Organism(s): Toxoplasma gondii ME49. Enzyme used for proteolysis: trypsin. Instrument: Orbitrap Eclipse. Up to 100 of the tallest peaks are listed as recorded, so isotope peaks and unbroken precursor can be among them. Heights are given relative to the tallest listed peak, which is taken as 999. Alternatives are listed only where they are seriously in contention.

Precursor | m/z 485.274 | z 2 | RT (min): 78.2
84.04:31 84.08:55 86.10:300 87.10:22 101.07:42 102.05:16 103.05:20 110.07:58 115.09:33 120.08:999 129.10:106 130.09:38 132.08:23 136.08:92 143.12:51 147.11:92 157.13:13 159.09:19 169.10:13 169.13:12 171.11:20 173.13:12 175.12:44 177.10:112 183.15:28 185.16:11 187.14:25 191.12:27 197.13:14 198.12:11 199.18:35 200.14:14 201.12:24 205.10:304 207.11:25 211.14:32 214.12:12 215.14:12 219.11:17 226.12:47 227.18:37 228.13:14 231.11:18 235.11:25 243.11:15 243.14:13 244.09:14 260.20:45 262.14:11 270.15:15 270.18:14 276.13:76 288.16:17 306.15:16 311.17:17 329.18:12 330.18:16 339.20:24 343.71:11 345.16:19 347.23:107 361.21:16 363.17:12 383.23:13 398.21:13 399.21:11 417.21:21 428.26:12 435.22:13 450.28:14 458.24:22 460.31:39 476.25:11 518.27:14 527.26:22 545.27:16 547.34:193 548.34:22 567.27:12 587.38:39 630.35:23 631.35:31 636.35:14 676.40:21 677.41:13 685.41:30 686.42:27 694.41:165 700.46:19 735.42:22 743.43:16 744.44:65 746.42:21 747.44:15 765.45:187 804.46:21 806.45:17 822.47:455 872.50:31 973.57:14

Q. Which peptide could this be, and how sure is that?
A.
1) FGAFSLSLK: 0.99

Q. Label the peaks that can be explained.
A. 84.08 immonium K-NH3, 86.10 immonium L/I, 87.10 immonium L/I isotope, 120.08 immonium F, 129.10 y1-H2O+, 130.09 y1-NH3+, 147.11 y1+, 173.13 int SL-CO, 177.10 a2+, 191.12 int AF-CO, 201.12 int SL, 205.10 b2+, 207.11 int FS-CO, 219.11 int AF, 235.11 int FS, 260.20 y2+, 276.13 b3+, 306.15 int AFS, 347.23 y3+, 363.17 int GAFS, 383.23 y7++, 435.22 int FSLS, 460.31 y4+, 547.34 y5+, 676.40 y6-H2O+, 694.41 y6+, 747.44 y7-H2O+, 765.45 y7+, 804.46 y8-H2O+, 822.47 y8+

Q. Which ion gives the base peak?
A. The peak at m/z 120.08 comes from immonium F, that is, the immonium ion of phenylalanine.

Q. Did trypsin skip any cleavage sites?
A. No, none.